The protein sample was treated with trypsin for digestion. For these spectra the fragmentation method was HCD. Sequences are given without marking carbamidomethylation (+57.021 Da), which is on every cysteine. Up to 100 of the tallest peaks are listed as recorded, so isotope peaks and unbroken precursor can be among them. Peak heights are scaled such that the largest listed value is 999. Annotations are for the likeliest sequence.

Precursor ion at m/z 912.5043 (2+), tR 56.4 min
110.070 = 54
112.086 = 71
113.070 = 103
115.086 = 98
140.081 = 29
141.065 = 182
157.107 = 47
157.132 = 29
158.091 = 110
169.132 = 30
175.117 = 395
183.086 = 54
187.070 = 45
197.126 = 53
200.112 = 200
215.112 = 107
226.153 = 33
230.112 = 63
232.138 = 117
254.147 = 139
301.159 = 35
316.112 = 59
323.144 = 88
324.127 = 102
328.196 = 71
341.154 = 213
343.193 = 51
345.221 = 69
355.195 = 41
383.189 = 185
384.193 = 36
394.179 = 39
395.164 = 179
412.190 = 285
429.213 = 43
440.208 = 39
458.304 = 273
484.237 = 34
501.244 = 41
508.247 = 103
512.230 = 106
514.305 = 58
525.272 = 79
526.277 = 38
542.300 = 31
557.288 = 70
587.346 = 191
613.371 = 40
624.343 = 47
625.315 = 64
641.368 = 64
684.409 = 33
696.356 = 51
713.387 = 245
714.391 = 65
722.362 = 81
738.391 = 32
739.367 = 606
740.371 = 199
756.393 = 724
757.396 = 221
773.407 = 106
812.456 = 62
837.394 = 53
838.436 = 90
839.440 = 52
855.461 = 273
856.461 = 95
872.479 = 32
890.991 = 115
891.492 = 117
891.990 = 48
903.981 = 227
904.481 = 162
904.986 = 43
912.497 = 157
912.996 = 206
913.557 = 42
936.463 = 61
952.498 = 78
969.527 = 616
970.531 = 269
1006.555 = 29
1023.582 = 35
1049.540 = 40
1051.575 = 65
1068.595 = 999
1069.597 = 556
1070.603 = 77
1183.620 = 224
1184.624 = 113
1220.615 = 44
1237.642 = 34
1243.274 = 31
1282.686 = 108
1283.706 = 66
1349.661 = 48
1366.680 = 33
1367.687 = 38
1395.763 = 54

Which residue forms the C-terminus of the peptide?
Arginine, R.

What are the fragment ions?
immonium R-NH3 112.09 | y1-H2O 157.11 | y1-NH3 158.09 | int. VP-CO 169.13 | y1 175.12 | int. GE 187.07 | int. VP 197.13 | b1 200.11 | y2-NH3 215.11 | int. TGA 230.11 | y2 232.14 | int. PVG 254.15 | b2 301.16 | int. GEE 316.11 | y3-NH3 328.20 | b3-NH3 341.15 | int. TGAI 343.19 | y3 345.22 | int. PVGE 383.19 | int. PVGE iso1 384.19 | b4-NH3 412.19 | b4 429.21 | y4 458.30 | int. PVGEE 512.23 | a5 514.31 | b5-NH3 525.27 | b5-NH3 iso1 526.28 | b5 542.30 | y5 587.35 | a6 613.37 | b6-NH3 624.34 | int. PVGEEL 625.32 | b6 641.37 | b7-NH3 739.37 | b7-NH3 iso1 740.37 | b7 756.39 | b7 iso1 757.40 | y7 773.41 | b8-NH3 838.44 | b8-NH3 iso1 839.44 | b8 855.46 | b8 iso1 856.46 | y8 872.48 | precursor-NH3(2+) 903.98 | precursor-NH3(2+) iso1 904.48 | precursor-NH3(2+) iso2 904.99 | precursor(2+) 912.50 | precursor(2+) iso1 913.00 | y9-NH3 952.50 | y9 969.53 | y9 iso1 970.53 | a10 1023.58 | b10 1051.58 | y10 1068.60 | y10 iso1 1069.60 | y10 iso2 1070.60 | y11 1183.62 | y11 iso1 1184.62 | b12-NH3 1220.62 | b12 1237.64 | y12 1282.69 | b13-NH3 1349.66 | b13 1366.68 | b13 iso1 1367.69 | y13 1395.76

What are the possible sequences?
[+43.0058]-RTGAIVDVPVGEELLGR, 99%

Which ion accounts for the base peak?
Assignment for m/z 1068.595: y10, i.e. the last 10 residues (VPVGEELLGR), charge 1+.

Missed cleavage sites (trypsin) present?
Missed cleavage count: 1; located after R1.